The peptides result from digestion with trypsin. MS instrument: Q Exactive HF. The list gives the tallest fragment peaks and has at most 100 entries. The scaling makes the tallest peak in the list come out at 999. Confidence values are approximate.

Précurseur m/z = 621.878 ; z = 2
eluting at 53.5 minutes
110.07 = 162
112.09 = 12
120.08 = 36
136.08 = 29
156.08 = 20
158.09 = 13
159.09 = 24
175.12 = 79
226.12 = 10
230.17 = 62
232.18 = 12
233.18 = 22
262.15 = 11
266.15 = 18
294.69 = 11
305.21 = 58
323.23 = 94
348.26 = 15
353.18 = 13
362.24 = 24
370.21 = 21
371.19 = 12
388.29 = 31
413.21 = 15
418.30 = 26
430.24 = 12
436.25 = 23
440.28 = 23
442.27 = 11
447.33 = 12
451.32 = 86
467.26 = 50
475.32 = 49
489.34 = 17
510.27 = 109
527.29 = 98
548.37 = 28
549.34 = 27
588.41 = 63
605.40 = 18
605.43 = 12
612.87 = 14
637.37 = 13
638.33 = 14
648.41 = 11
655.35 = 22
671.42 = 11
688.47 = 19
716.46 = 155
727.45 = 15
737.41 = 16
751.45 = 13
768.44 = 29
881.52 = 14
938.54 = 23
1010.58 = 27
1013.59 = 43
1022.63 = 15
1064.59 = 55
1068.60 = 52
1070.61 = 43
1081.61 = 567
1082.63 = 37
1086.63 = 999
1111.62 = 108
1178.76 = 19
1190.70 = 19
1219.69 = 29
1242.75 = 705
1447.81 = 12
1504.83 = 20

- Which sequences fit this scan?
    [TMTpro]-GLLQPPASR - 99%

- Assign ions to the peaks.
  175.12	y(1)
262.15	y(2)
430.24	y(4)
527.29	y(5)
655.35	y(6)
768.44	y(7)
881.52	y(8)
362.24	b(1)
475.32	b(2)
588.41	b(3)
716.46	b(4)
158.09	y(1)-NH3
413.21	y(4)-NH3
510.27	y(5)-NH3
638.33	y(6)-NH3
447.33	a(2)
688.47	a(4)
612.87	parent-H2O++
1242.75	parent
112.09	R-NH3 immonium
305.21	whole tag

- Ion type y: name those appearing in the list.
  y1, y2, y4, y5, y6, y7 and y8.

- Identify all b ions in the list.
  b1, b2, b3 and b4.

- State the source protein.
  Kinase non-catalytic C-lobe domain-containing protein 1 (Kndc1, D4A8Q2), residues 245 to 253 (not unique: other genes encoding it, 1).

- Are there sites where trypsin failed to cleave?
  The peptide contains none.